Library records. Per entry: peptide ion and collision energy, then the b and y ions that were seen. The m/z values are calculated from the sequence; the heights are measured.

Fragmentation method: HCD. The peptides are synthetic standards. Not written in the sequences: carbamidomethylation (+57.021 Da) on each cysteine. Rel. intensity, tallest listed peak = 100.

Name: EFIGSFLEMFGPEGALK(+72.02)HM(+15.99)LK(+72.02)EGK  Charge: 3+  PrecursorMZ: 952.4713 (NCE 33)
1597.83 : 20% [y13]
1243.67 : 22% [y9]
1233.61 : 27% [y21++]
1162.06 : 21% [b20++]
1130.59 : 27% [y8]
1088.04 : 15% [y18++]
1032.00 : 32% [b18++]
1031.50 : 17% [y17++]
966.98 : 21% [y16++]
930.47 : 38% [y7]
901.46 : 43% [y15++]
827.93 : 50% [y14++]
799.42 : 16% [y13++]
646.38 : 27% [y5]
533.29 : 19% [y4]
390.20 : 30% [b3]
333.18 : 24% [y3]
277.12 : 100% [b2]
204.13 : 29% [y2]
147.11 : 56% [y1]

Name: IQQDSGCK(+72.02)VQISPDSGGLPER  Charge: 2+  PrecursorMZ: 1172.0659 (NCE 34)
1771.86 : 4% [y16]
1554.81 : 11% [y14]
1354.70 : 32% [y13]
1255.63 : 47% [y12]
1127.57 : 32% [y11]
1014.49 : 100% [y10]
927.45 : 59% [y9]
830.40 : 5% [y8]
715.37 : 46% [y7]
629.29 : 2% [b6]
628.34 : 8% [y6]
572.27 : 2% [b5]
571.32 : 4% [y5]
514.30 : 3% [y4]
485.24 : 2% [b4]
401.21 : 37% [y3]
370.21 : 4% [b3]
242.15 : 15% [b2]
175.12 : 14% [y1]

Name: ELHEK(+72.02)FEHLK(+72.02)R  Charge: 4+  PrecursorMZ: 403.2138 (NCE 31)
1235.61 : 1% [b9]
901.49 : 3% [y6]
754.42 : 5% [y5]
718.36 : 1% [b10++]
684.36 : 3% [y9++]
625.38 : 31% [y4]
615.83 : 8% [y8++]
551.31 : 7% [y7++]
494.27 : 16% [y10+++]
493.23 : 2% [b7++]
488.32 : 82% [y3]
456.57 : 68% [y9+++]
451.25 : 100% [y6++]
380.19 : 7% [b3]
377.71 : 40% [y5++]
375.24 : 52% [y2]
367.87 : 3% [y7+++]
355.18 : 1% [b5++]
313.19 : 81% [y4++]
301.17 : 8% [y6+++]
252.15 : 2% [y5+++]
244.66 : 9% [y3++]
175.12 : 72% [y1]

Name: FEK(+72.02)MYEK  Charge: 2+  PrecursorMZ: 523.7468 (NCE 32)
899.42 : 50% [y6]
770.38 : 100% [y5]
608.27 : 5% [b4]
570.26 : 36% [y4]
477.23 : 34% [b3]
450.21 : 6% [y6++]
439.22 : 40% [y3]
386.17 : 1% [b5++]
385.69 : 4% [y5++]
277.12 : 24% [b2]
276.16 : 18% [y2]
147.11 : 53% [y1]

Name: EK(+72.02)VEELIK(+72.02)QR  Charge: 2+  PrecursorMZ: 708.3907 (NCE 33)
1086.62 : 75% [y8]
987.55 : 67% [y7]
858.50 : 31% [y6]
729.46 : 21% [y5]
616.38 : 30% [y4]
503.29 : 32% [y3]
429.23 : 12% [b3]
330.17 : 34% [b2]
303.18 : 11% [y2]
175.12 : 100% [y1]

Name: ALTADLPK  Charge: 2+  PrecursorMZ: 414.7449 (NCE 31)
757.45 : 4% [y7]
682.38 : 1% [b7]
644.36 : 100% [y6]
585.32 : 1% [b6]
543.31 : 17% [y5]
472.28 : 10% [y4]
379.23 : 1% [y7++]
357.25 : 10% [y3]
357.21 : 1% [b4]
322.68 : 3% [y6++]
286.18 : 3% [b3]
244.17 : 71% [y2]
185.13 : 35% [b2]
147.11 : 29% [y1]

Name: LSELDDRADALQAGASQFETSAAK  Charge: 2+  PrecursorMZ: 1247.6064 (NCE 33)
1613.78 : 23% [b16]
1526.74 : 44% [b15]
1479.74 : 36% [y15]
1455.71 : 23% [b14]
1398.69 : 62% [b13]
1327.65 : 92% [b12]
1199.59 : 72% [b11]
1096.53 : 27% [y11]
1086.51 : 43% [b10]
1015.47 : 100% [b9]
968.97 : 47% [y19++]
968.47 : 36% [y9]
911.46 : 68% [y18++]
753.38 : 48% [y7]
673.30 : 16% [b6]
664.33 : 15% [b12++]
606.31 : 45% [y6]
477.27 : 86% [y5]
376.22 : 53% [y4]
330.17 : 29% [b3]
289.19 : 38% [y3]
218.15 : 71% [y2]
147.11 : 46% [y1]

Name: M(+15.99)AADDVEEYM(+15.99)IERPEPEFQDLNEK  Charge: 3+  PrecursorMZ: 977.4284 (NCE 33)
1156.52 : 27% [y18++]
1119.53 : 19% [y9]
1092.00 : 15% [y17++]
945.95 : 18% [y15++]
893.44 : 13% [y7]
751.37 : 17% [y12++]
618.31 : 23% [y5]
520.17 : 13% [b5]
503.28 : 48% [y4]
405.14 : 18% [b4]
390.20 : 34% [y3]
290.12 : 51% [b3]
276.16 : 19% [y2]
219.08 : 100% [b2]
147.11 : 30% [y1]

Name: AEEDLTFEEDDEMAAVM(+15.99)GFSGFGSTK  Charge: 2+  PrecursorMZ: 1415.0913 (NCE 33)
1034.46 : 49% [y10]
887.43 : 79% [y9]
683.34 : 77% [y7]
596.30 : 100% [y6]
392.21 : 78% [y4]
201.09 : 86% [b2]

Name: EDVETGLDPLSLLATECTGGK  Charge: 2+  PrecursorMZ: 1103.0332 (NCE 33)
1732.88 : 7% [y17]
1631.83 : 13% [y16]
1574.81 : 6% [y15]
1461.73 : 30% [y14]
1346.70 : 100% [y13]
1249.65 : 6% [y12]
1136.56 : 35% [y11]
1049.53 : 21% [y10]
936.45 : 38% [y9]
859.37 : 6% [b8]
823.36 : 60% [y8]
752.32 : 45% [y7]
744.34 : 5% [b7]
673.85 : 1% [y13++]
651.28 : 20% [y6]
631.26 : 7% [b6]
574.24 : 6% [b5]
522.23 : 29% [y5]
473.19 : 12% [b4]
362.20 : 17% [y4]
344.15 : 25% [b3]
261.16 : 12% [y3]
245.08 : 39% [b2]
204.13 : 4% [y2]
147.11 : 6% [y1]

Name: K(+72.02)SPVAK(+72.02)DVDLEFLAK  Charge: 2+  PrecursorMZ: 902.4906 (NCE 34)
1603.86 : 5% [y14]
1516.83 : 43% [y13]
1419.77 : 15% [y12]
1320.70 : 100% [y11]
1249.67 : 47% [y10]
1084.55 : 4% [b9]
1049.55 : 72% [y9]
969.53 : 9% [b8]
934.52 : 35% [y8]
870.46 : 5% [b7]
835.46 : 28% [y7]
758.92 : 42% [y13++]
720.43 : 35% [y6]
660.86 : 4% [y11++]
625.34 : 4% [y10++]
607.34 : 24% [y5]
555.31 : 17% [b5]
484.28 : 14% [b4]
478.30 : 48% [y4]
385.21 : 30% [b3]
331.23 : 25% [y3]
288.16 : 65% [b2]
218.15 : 45% [y2]
147.11 : 28% [y1]

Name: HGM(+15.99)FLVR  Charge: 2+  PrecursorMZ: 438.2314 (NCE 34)
738.40 : 2% [y6]
681.38 : 1% [y5]
602.28 : 1% [b5]
534.34 : 5% [y4]
489.19 : 1% [b4]
387.27 : 1% [y3]
342.12 : 1% [b3]
274.19 : 1% [y2]
245.10 : 1% [b4++]
195.09 : 8% [b2]
175.12 : 100% [y1]

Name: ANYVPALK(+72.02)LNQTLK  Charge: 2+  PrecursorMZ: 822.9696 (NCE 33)
1296.79 : 5% [y11]
1197.72 : 100% [y10]
1100.67 : 8% [y9]
1029.63 : 8% [y8]
916.55 : 14% [y7]
716.43 : 13% [y6]
603.35 : 10% [y5]
599.36 : 19% [y10++]
489.30 : 2% [y4]
448.22 : 4% [b4]
361.24 : 2% [y3]
349.15 : 65% [b3]
260.20 : 1% [y2]
186.09 : 65% [b2]
147.11 : 7% [y1]